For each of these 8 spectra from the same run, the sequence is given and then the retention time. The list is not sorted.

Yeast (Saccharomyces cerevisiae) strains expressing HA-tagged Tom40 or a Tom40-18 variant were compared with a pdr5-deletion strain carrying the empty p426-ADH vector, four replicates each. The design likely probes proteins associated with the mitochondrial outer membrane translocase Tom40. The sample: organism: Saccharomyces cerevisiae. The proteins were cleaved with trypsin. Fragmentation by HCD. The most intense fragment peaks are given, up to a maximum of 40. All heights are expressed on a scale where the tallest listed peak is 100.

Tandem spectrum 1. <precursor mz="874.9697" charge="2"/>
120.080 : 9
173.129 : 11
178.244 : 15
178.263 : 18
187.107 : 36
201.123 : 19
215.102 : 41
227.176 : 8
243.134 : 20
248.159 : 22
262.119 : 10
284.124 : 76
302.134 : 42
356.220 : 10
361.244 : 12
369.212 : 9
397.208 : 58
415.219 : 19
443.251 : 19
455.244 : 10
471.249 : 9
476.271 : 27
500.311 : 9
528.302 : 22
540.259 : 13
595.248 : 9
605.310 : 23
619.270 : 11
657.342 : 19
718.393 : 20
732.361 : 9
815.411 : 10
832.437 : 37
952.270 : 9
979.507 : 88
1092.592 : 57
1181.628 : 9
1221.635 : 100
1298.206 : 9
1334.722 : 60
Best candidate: DVSLLEIFNIEDITK
Posterior probability: 99%
Labelled peaks: 248.159: y2, 361.244: y3, 476.271: y4, 605.310: y5, 718.393: y6, 832.437: y7, 979.507: y8, 1092.592: y9, 1221.635: y10, 1334.722: y11, 215.102: b2, 302.134: b3, 415.219: b4, 528.302: b5, 657.342: b6, 815.411: y7-17, 284.124: b3-18, 397.208: b4-18, 187.107: a2, 173.129: SL-28 internal, 201.123: SL internal, 227.176: LL internal, 243.134: LE internal, 262.119: FN internal, 356.220: LLE internal, 443.251: SLLE internal, 120.080: imm. F
tR = 111.5 min

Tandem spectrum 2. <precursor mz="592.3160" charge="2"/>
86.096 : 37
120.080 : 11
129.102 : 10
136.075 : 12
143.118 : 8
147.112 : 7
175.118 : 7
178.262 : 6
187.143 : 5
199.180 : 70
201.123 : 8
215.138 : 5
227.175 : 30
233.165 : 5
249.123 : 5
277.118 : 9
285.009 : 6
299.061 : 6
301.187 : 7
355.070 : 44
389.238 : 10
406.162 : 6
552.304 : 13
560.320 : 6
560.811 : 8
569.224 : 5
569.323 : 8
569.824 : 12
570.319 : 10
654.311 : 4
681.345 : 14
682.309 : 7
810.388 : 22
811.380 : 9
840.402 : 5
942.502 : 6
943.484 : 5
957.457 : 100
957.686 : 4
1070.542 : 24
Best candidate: ILFEEYLEK
Posterior probability: 99%
Labelled peaks: 147.112: y1, 389.238: y3, 552.304: y4, 681.345: y5, 810.388: y6, 957.457: y7, 1070.542: y8, 227.175: b2, 129.102: y1-18, 199.180: a2, 249.123: FE-28 internal, 277.118: FE internal, 406.162: FEE internal, 569.224: FEEY internal, 86.096: imm. L/I, 120.080: imm. F, 136.075: imm. Y
tR = 96.8 min

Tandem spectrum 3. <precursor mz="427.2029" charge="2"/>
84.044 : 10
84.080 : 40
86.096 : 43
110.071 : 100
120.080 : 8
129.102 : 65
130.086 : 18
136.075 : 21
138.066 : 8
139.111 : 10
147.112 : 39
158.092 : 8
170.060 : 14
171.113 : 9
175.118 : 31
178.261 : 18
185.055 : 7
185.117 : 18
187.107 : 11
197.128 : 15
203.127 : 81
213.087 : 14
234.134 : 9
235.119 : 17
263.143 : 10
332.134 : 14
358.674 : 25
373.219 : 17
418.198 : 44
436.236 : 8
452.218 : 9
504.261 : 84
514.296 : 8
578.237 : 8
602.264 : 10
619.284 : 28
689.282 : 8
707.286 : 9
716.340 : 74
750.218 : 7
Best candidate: HPDMPTR
Posterior probability: 99%
Labelled peaks: 175.118: y1, 373.219: y3, 504.261: y4, 619.284: y5, 716.340: y6, 358.674: y6^2+, 235.119: b2, 578.237: b5, 158.092: y1-17, 602.264: y5-17, 332.134: b3-18, 418.198: p-18^2+, 213.087: PD internal, 110.071: imm. H
tR = 42.9 min

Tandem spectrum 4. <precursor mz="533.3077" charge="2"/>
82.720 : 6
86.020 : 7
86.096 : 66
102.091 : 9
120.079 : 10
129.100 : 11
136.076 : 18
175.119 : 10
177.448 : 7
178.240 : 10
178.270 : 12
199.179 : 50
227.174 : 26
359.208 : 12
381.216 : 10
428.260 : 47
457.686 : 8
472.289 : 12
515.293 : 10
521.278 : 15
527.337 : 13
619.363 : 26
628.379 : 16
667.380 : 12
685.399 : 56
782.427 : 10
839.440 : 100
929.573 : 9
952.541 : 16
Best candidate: ILGYFLPSR
Posterior probability: 99%
Labelled peaks: 175.119: y1, 359.208: y3, 472.289: y4, 619.363: y5, 782.427: y6, 839.440: y7, 952.541: y8, 227.174: b2, 199.179: a2, 521.278: YFLP internal, 86.096: imm. L/I, 120.079: imm. F, 136.076: imm. Y
tR = 93.8 min

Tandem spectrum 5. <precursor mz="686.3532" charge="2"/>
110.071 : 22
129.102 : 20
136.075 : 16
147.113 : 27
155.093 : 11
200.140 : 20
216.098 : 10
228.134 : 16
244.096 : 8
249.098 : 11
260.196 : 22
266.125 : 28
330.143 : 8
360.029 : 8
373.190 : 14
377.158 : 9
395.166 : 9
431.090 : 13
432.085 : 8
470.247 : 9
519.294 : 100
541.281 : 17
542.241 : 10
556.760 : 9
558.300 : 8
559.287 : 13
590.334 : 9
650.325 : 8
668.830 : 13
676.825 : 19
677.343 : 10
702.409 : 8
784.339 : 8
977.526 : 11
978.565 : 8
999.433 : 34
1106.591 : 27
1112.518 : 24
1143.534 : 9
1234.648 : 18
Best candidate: HQEFQNTNIIK
Posterior probability: 99%
Labelled peaks: 147.113: y1, 260.196: y2, 702.409: y6, 977.526: y8, 1106.591: y9, 1234.648: y10, 266.125: b2, 395.166: b3, 542.241: b4, 784.339: b6, 999.433: b8, 1112.518: b9, 556.760: b9^2+, 129.102: y1-18, 249.098: b2-17, 377.158: b3-18, 677.343: p-18^2+, 200.140: NI-28 internal, 216.098: NT internal, 228.134: NI internal, 330.143: NTN internal, 110.071: imm. H
tR = 61.4 min

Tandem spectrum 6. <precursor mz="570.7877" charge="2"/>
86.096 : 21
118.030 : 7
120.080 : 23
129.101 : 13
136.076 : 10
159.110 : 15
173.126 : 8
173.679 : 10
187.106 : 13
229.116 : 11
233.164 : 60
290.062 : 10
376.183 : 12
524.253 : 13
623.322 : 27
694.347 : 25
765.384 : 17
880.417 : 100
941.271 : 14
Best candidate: FIDAAVEYGR
Posterior probability: 99%
Labelled peaks: 524.253: y4, 623.322: y5, 694.347: y6, 765.384: y7, 880.417: y8, 376.183: b3, 233.164: a2, 229.116: ID internal, 86.096: imm. L/I, 120.080: imm. F, 136.076: imm. Y
tR = 74.6 min

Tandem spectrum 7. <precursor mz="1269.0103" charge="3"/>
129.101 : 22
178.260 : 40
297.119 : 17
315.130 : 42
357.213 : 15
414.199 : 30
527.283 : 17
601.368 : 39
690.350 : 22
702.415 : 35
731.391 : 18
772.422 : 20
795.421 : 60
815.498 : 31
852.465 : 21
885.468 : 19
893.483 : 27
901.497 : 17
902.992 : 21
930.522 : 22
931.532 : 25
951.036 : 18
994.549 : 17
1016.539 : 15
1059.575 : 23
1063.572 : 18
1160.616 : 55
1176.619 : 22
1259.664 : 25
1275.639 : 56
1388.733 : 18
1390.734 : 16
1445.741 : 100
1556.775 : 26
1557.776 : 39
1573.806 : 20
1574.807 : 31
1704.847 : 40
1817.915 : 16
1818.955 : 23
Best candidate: ENAVLYKPTFLANQITLALMQGLDTEDLTNQLVK
Posterior probability: 98%
Labelled peaks: 601.368: y5, 702.415: y6, 815.498: y7, 930.522: y8, 1059.575: y9, 1160.616: y10, 1275.639: y11, 1388.733: y12, 1445.741: y13, 1573.806: y14, 1704.847: y15, 1817.915: y16, 315.130: b3, 414.199: b4, 527.283: b5, 690.350: b6, 1016.539: b9, 731.391: b13^2+, 795.421: b14^2+, 994.549: b18^2+, 129.101: y1-18, 1556.775: y14-17, 297.119: b3-18, 1259.664: b11-17, 893.483: b16-18^2+, 931.532: y8 isotope, 1557.776: y14-17 isotope, 1574.807: y14 isotope
tR = 111.6 min

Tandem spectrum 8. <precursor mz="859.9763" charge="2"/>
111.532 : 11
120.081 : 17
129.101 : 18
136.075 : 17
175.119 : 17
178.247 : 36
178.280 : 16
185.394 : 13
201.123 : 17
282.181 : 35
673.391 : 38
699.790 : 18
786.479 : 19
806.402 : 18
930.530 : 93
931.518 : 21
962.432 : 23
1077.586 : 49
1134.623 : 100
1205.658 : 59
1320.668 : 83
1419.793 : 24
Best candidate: VSIVDAGFGSISVLQAR
Posterior probability: 99%
Labelled peaks: 175.119: y1, 673.391: y6, 786.479: y7, 930.530: y9, 1077.586: y10, 1134.623: y11, 1205.658: y12, 1320.668: y13, 282.181: b3-18, 201.123: SI internal, 120.081: imm. F
tR = 103.1 min